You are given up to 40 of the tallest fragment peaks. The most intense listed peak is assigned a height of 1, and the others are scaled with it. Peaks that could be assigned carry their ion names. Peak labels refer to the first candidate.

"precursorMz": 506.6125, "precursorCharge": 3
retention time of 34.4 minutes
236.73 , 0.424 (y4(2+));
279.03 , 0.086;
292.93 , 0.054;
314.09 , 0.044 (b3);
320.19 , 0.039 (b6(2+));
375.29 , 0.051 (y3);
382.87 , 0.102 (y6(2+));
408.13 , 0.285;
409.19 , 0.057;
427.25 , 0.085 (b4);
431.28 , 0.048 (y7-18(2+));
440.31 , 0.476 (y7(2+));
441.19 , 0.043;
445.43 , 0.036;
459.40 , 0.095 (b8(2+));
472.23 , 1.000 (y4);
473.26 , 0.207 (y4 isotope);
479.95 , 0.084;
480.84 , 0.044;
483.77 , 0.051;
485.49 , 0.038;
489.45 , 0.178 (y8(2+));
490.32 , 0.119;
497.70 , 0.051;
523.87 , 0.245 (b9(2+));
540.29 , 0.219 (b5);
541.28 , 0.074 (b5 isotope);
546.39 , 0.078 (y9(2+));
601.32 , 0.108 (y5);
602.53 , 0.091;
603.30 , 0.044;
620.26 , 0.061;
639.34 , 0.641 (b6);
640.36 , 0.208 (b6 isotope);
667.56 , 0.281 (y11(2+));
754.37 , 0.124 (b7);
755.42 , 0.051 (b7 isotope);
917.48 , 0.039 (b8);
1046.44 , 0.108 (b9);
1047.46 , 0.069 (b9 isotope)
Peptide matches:
  AIEILVDYEPSLR - high
PTMs: none
Elemental formula: C69H112N16O22
Calculated monoisotopic mass: 1516.8137 Da
Precursor error: +1.3 ppm
Precursor neutral mass: 1516.816 Da

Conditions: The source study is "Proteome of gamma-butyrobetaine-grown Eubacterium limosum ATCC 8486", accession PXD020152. Sample species: Eubacterium limosum. Sample conditions: strain: ATCC 8486; genome: CP019962.1; material: cells; treatment: gamma-butyrobetaine as growth substrate; dose: 50 mM; medium: defined anaerobic low salt medium. The protease used was trypsin. The mass spectrometer was Orbitrap Fusion. Fragment masses are of low resolution, good to about 0.5 m/z.